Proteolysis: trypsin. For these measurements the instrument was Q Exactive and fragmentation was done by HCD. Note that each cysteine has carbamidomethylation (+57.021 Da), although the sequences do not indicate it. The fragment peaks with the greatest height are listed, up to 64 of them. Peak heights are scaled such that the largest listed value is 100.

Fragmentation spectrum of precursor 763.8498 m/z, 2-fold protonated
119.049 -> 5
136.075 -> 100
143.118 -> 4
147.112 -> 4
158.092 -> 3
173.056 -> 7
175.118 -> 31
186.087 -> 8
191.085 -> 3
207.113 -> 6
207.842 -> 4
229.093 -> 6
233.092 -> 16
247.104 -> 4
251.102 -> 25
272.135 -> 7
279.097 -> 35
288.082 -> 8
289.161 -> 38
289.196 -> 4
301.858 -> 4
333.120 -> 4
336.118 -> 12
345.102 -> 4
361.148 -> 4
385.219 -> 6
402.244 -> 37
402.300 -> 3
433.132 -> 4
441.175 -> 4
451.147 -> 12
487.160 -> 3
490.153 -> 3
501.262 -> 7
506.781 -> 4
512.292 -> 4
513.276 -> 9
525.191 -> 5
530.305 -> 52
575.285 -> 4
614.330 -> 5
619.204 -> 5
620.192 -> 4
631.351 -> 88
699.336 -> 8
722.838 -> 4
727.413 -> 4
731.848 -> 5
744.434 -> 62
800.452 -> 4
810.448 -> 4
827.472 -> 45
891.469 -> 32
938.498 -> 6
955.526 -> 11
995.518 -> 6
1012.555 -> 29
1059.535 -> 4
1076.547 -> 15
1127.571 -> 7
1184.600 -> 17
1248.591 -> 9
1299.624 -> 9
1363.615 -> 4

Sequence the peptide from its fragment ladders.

For the precursor at m/z 763.8498 in charge state 2+, the neutral mass is 1525.685 Da.

y series, reading in from the C-terminus, initial value water plus a proton (19.018):
y1 175.118: +156.100 = R
y2 289.161: +114.043 = N
y3 402.244: +113.083 = L/I
y4 530.305: +128.061 = Q
y5 631.351: +101.046 = T
y6 744.434: +113.083 = L/I
y7 891.469: +147.035 = M(+15.99)
y9 1076.547: +185.078 = a gap that may be A + N, or G + Q (this step gives no order)
y11 1248.591: +172.044 = a gap that may be D + G (this step gives no order)
y12 1363.615: +115.024 = D
Delta (MH+ - last y): 163.08 = Y

b series (read from the N-terminus; start 1.007, a proton):
b2 279.097: +278.090 = a gap that may be D + Y, or F + M, or M + M(+15.99) (this step gives no order)
b3 336.118: +57.021 = G
b4 451.147: +115.029 = D

Sequence with mass gaps: YDGD[gap 185.078]M(ox)LTQLNR. I and L are not distinguished.

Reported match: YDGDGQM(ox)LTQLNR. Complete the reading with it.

185.078 = GQ (calculated 185.080)
Calculated mass 1525.683 Da; observed 1525.685 Da.

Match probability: 99%
Explained peaks:
m/z 136.075: imm(Y)
m/z 158.092: y1-NH3
m/z 173.056: internal DG
m/z 175.118: y1
m/z 186.087: internal GQ
m/z 251.102: a2
m/z 272.135: y2-NH3
m/z 279.097: b2
m/z 288.082: internal DGD
m/z 289.161: y2
m/z 333.120: internal GQM(ox)
m/z 336.118: b3
m/z 345.102: internal DGDG
m/z 385.219: y3-NH3
m/z 402.244: y3
m/z 433.132: b4-H2O
m/z 451.147: b4
m/z 490.153: b5-H2O
m/z 501.262: y8-H2O++
m/z 512.292: y4-H2O
m/z 513.276: y4-NH3
m/z 530.305: y4
m/z 614.330: y5-NH3
m/z 619.204: b6-NH3
m/z 631.351: y5
m/z 727.413: y6-NH3
m/z 731.848: precursor-CH4SO++
m/z 744.434: y6
m/z 827.472: y7-CH4SO
m/z 891.469: y7
m/z 955.526: y8-CH4SO
m/z 1012.555: y9-CH4SO
m/z 1076.547: y9
m/z 1127.571: y10-CH4SO
m/z 1184.600: y11-CH4SO
m/z 1248.591: y11
m/z 1299.624: y12-CH4SO
m/z 1363.615: y12